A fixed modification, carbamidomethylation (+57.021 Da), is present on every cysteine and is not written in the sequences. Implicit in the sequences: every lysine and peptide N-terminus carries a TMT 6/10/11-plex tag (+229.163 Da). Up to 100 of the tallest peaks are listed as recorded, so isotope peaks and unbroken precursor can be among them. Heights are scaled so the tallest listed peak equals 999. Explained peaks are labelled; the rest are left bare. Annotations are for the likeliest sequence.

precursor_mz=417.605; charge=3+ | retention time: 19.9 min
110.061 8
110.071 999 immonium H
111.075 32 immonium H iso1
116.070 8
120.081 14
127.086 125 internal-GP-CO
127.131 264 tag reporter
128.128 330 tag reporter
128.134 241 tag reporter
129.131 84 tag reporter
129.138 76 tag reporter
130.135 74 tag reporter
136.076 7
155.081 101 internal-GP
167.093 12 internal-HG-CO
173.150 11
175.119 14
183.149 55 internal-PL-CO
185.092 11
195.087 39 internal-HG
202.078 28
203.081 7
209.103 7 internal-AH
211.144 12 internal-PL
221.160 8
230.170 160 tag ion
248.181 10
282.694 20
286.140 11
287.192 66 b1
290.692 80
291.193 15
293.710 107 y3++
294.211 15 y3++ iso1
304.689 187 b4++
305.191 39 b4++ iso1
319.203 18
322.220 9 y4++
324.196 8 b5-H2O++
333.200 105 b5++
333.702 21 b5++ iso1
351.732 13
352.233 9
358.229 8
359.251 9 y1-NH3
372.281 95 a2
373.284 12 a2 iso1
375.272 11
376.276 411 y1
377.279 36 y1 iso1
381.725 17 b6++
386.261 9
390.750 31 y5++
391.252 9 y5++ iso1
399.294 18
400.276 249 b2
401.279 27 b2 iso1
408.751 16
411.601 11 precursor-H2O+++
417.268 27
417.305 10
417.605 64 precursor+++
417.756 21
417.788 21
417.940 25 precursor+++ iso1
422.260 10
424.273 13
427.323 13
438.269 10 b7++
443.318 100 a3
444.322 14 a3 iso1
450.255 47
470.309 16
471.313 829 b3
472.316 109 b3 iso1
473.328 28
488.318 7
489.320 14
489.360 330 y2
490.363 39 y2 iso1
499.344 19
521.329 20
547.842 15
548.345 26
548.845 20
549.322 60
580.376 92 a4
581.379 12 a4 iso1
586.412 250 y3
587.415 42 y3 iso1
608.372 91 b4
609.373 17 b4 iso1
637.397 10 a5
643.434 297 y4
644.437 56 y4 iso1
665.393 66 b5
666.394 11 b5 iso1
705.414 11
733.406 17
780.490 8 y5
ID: GIAHGPLK
Match confidence: almost certain
Other possibilities: none close
Modified residues: only the fixed ones; Molecular formula: C52[13C]8H101N13[15N]2O13; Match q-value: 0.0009; Neutral mass: 1249.793 Da; Order taken from the database: none

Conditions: Origin (species): Chryseobacterium sp. P567. The proteins underwent trypsin digestion. Instrument: Orbitrap Exploris 480, HCD.